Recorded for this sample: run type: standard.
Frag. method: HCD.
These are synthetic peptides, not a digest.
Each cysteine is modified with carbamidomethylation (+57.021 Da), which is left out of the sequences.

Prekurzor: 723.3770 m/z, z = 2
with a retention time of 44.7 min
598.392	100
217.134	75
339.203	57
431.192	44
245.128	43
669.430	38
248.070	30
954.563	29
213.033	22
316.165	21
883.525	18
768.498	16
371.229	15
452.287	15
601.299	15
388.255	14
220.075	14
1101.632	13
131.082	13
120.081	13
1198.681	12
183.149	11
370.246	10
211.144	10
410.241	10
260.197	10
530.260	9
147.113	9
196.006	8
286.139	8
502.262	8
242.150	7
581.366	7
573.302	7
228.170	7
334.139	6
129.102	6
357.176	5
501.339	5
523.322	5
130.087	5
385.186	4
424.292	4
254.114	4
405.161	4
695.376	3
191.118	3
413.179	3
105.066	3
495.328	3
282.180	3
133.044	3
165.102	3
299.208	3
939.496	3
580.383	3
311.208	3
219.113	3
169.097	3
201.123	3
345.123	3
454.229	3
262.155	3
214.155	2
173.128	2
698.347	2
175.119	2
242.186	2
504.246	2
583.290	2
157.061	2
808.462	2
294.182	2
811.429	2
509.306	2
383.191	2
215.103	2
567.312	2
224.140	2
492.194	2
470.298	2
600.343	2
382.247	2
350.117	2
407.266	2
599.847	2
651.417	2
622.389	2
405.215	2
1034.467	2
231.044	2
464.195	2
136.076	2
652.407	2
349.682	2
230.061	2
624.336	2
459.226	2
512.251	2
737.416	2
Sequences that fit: {"SCPFADVAPLQLK": "very high"}
Mods: only the fixed ones
Theoretical neutral mass: 1444.7384 Da
Share of listed intensity explained: 64%
Order not shown by the fragments: S1-C2
Peaks accounted for: F immonium = 120.081, y1-H2O = 129.102, y1-NH3 = 130.087, C(cam) immonium = 133.044, y1 = 147.113, a2 = 220.075, b2-H2O = 230.061, y2-H2O = 242.186, b2 = 248.070, y2 = 260.197, internal APL = 282.180, internal ADV = 286.139, internal PFA = 316.165, internal FAD = 334.139, internal PLQ = 339.203, b3 = 345.123, internal ADVA = 357.176, y3-H2O = 370.246, y3-NH3 = 371.229, internal DVAP = 383.191, y3 = 388.255, internal CPF = 405.161, internal APLQ = 410.241, internal PFAD = 431.192, internal PLQL = 452.287, a4 = 464.195, b4 = 492.194, y4 = 501.339, internal PFADV = 530.260, y5-NH3 = 581.366, y5 = 598.392, y11^2 = 599.847, y11^2+i = 600.343, internal PFADVA = 601.299, y6-NH3 = 652.407, y6 = 669.430, y7 = 768.498, y8 = 883.525, y9 = 954.563, y10 = 1101.632, y11 = 1198.681